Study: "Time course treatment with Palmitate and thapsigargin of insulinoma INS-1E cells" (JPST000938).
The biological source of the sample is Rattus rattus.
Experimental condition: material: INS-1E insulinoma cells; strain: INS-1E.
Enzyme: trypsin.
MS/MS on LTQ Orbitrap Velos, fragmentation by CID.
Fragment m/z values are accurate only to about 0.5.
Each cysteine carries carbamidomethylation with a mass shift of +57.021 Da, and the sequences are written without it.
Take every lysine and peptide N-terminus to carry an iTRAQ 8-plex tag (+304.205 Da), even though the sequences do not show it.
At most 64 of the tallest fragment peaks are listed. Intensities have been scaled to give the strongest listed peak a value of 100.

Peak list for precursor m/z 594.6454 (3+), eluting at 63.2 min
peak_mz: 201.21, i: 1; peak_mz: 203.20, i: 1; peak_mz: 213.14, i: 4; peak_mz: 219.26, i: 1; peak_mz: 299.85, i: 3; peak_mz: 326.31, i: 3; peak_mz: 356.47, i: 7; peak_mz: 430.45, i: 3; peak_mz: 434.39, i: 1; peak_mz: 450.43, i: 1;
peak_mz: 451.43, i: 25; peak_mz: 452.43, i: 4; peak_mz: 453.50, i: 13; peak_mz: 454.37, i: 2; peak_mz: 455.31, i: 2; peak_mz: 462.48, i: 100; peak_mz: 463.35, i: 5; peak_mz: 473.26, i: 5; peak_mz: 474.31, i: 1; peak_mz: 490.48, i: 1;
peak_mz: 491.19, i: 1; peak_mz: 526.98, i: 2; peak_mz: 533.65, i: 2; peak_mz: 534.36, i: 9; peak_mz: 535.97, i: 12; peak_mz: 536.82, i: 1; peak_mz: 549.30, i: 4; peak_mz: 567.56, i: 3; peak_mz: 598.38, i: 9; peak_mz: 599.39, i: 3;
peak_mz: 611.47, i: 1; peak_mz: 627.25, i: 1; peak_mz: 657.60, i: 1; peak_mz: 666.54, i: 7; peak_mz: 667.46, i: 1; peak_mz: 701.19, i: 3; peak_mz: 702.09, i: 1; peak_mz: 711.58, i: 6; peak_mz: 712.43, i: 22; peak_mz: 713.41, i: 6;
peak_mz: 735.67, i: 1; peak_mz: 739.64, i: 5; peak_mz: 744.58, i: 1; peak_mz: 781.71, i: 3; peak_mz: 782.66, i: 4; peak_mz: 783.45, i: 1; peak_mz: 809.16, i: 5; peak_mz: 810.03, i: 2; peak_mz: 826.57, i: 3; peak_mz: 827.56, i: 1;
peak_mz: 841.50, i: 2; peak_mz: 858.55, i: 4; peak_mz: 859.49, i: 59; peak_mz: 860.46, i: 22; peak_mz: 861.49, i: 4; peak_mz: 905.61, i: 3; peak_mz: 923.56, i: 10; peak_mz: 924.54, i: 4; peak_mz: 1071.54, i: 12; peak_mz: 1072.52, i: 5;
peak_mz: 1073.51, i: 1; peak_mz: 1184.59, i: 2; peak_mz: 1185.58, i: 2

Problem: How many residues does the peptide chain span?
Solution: Length: 9 residues.

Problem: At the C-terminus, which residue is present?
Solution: Residue: lysine (K).

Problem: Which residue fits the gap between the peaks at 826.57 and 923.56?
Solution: That is a gap of 96.99, so it matches proline (P) (residue mass 97.05).

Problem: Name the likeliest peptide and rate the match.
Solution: EDYFPDLM[Oxidation]K
Estimated confidence: high
Lower-ranked matches: -

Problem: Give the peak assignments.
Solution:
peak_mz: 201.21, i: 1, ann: unknown; peak_mz: 203.20, i: 1, ann: unknown; peak_mz: 213.14, i: 4, ann: unknown; peak_mz: 219.26, i: 1, ann: unknown; peak_mz: 299.85, i: 3, ann: y2²⁺; peak_mz: 326.31, i: 3, ann: unknown; peak_mz: 356.47, i: 7, ann: y3²⁺; peak_mz: 430.45, i: 3, ann: b4²⁺; peak_mz: 434.39, i: 1, ann: unknown; peak_mz: 450.43, i: 1, ann: unknown;
peak_mz: 451.43, i: 25, ann: y1; peak_mz: 452.43, i: 4, ann: y1 M+1; peak_mz: 453.50, i: 13, ann: y5-H2O²⁺; peak_mz: 454.37, i: 2, ann: unknown; peak_mz: 455.31, i: 2, ann: unknown; peak_mz: 462.48, i: 100, ann: y5²⁺; peak_mz: 463.35, i: 5, ann: unknown; peak_mz: 473.26, i: 5, ann: unknown; peak_mz: 474.31, i: 1, ann: unknown; peak_mz: 490.48, i: 1, ann: unknown;
peak_mz: 491.19, i: 1, ann: unknown; peak_mz: 526.98, i: 2, ann: unknown; peak_mz: 533.65, i: 2, ann: unknown; peak_mz: 534.36, i: 9, ann: unknown; peak_mz: 535.97, i: 12, ann: y6²⁺; peak_mz: 536.82, i: 1, ann: unknown; peak_mz: 549.30, i: 4, ann: b2; peak_mz: 567.56, i: 3, ann: unknown; peak_mz: 598.38, i: 9, ann: y2; peak_mz: 599.39, i: 3, ann: y2 M+1;
peak_mz: 611.47, i: 1, ann: unknown; peak_mz: 627.25, i: 1, ann: unknown; peak_mz: 657.60, i: 1, ann: unknown; peak_mz: 666.54, i: 7, ann: unknown; peak_mz: 667.46, i: 1, ann: unknown; peak_mz: 701.19, i: 3, ann: unknown; peak_mz: 702.09, i: 1, ann: unknown; peak_mz: 711.58, i: 6, ann: y3; peak_mz: 712.43, i: 22, ann: b3; peak_mz: 713.41, i: 6, ann: b3 M+1;
peak_mz: 735.67, i: 1, ann: unknown; peak_mz: 739.64, i: 5, ann: unknown; peak_mz: 744.58, i: 1, ann: unknown; peak_mz: 781.71, i: 3, ann: unknown; peak_mz: 782.66, i: 4, ann: unknown; peak_mz: 783.45, i: 1, ann: unknown; peak_mz: 809.16, i: 5, ann: unknown; peak_mz: 810.03, i: 2, ann: unknown; peak_mz: 826.57, i: 3, ann: y4; peak_mz: 827.56, i: 1, ann: y4 M+1;
peak_mz: 841.50, i: 2, ann: unknown; peak_mz: 858.55, i: 4, ann: unknown; peak_mz: 859.49, i: 59, ann: b4; peak_mz: 860.46, i: 22, ann: b4 M+1; peak_mz: 861.49, i: 4, ann: unknown; peak_mz: 905.61, i: 3, ann: y5-H2O; peak_mz: 923.56, i: 10, ann: y5; peak_mz: 924.54, i: 4, ann: y5 M+1; peak_mz: 1071.54, i: 12, ann: b6; peak_mz: 1072.52, i: 5, ann: b6 M+1;
peak_mz: 1073.51, i: 1, ann: unknown; peak_mz: 1184.59, i: 2, ann: b7; peak_mz: 1185.58, i: 2, ann: b7 M+1

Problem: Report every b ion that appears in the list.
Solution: b2, b3, b4, b6 and b7.

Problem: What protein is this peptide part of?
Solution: Actin-histidine N-methyltransferase (Setd3, G3V6U9, Rattus norvegicus), residues 76 to 84.

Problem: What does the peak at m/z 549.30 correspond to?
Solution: The signal at m/z 549.30 is annotated b2: the first 2 residues (ED), charge 1+.

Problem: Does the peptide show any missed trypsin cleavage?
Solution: The peptide contains none.